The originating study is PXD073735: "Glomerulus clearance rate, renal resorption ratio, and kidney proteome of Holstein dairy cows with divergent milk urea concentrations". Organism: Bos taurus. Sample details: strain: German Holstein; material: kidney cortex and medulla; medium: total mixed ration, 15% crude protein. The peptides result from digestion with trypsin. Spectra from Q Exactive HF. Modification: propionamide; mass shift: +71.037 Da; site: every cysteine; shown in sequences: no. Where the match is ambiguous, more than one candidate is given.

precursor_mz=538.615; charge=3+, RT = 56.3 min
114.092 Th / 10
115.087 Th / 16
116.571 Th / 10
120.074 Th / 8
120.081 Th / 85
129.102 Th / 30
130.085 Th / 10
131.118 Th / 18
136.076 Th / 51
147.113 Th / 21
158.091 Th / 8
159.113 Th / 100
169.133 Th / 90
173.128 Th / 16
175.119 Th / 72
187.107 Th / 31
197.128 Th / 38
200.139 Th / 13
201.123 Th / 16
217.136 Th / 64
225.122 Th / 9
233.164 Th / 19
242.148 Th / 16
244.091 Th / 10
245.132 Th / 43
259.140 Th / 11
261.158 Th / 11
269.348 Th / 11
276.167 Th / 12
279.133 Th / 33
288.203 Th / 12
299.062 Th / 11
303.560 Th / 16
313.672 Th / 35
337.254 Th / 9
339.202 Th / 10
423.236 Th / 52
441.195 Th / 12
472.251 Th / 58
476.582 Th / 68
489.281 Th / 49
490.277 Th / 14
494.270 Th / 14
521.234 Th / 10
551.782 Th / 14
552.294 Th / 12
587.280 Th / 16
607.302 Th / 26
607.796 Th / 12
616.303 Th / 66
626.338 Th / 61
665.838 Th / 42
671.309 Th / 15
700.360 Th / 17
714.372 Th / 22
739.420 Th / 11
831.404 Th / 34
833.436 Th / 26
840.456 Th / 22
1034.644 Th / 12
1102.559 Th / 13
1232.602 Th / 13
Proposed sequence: SVPVEDFTIHGGLSR, probability 0.99
Mods: none; Monoisotopic mass: 1612.8209 Da; Explained intensity: 58%; Backbone bonds with an ion: 10 of 14; Neutral mass: 1612.823 Da; Order taken from the database: S1-V2, G11-S14
Peak identities: Imm-F 120.081, y1-NH3 158.091, a2 159.113, int VP-CO 169.133, int LS-CO 173.128, y1 175.119, b2 187.107, int VP 197.128, int LS 201.123, y6^2 313.672, int PVED 441.195, y5-NH3 472.251, y13^3 476.582, y5 489.281, y9^2 494.270, y10^2 551.782, y11-H2O^2 607.302, y11-NH3^2 607.796, y11^2 616.303, y6 626.338, y12^2 665.838, y13^2 714.372, y7 739.420, y8 840.456, y10 1102.559